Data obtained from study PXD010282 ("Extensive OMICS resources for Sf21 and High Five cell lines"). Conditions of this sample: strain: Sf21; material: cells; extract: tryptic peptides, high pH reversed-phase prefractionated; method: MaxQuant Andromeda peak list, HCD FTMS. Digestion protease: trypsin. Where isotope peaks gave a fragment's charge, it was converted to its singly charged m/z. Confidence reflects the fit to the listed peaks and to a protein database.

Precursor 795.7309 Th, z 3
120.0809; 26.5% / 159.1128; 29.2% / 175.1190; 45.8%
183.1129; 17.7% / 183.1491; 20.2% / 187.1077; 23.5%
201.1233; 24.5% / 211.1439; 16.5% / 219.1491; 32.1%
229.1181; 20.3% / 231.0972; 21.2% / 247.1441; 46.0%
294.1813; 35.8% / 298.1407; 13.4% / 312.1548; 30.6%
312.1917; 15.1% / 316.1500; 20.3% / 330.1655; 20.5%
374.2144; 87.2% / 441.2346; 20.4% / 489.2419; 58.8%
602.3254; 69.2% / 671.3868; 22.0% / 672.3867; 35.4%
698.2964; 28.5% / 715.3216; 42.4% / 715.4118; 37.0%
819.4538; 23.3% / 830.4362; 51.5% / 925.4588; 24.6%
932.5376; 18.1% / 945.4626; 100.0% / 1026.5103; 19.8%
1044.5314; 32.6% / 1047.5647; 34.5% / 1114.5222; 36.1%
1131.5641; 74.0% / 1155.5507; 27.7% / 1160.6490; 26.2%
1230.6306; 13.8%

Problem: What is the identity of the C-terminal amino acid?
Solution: Arginine, i.e. R.

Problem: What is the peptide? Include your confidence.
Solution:
  DKEDNLPLTEVSVDDILDAQR | 99%

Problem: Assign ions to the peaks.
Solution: 175.1190: y_1; 374.2144: y_3; 489.2419: y_4; 602.3254: y_5; 715.4118: y_6; 830.4362: y_7; 945.4626: y_8; 1044.5314: y_9; 1131.5641: y_10; 1230.6306: y_11; 715.3216: b_6; 925.4588: b_8; 1026.5103: b_9; 1155.5507: b_10; 698.2964: b_6-NH3; 159.1128: internal VS-CO; 183.1491: internal LP-CO; 187.1077: internal VS; 201.1233: internal EV-CO; 211.1439: internal LP; 229.1181: internal EV; 231.0972: internal TE; 294.1813: internal PLT-H2O; 298.1407: internal EVS-H2O; 312.1548: internal TEV-H2O; 312.1917: internal PLT; 316.1500: internal EVS; 330.1655: internal TEV; 441.2346: internal PLTE

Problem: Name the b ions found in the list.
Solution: b6, b8, b9 and b10.

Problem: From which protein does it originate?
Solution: U6 snRNA-associated Sm-like protein LSm1 (LOC118276054, A0A2H1VYC2, Spodoptera frugiperda), residues 84 to 104; number of other genes with the same peptide: 1.

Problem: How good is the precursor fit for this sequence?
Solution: Since the calculated m/z is 795.7308, the error works out to +0.1 ppm.

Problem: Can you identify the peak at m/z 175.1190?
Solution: m/z: 175.1190 | Ion: y_1 | Description: the last residue (R), charge 1+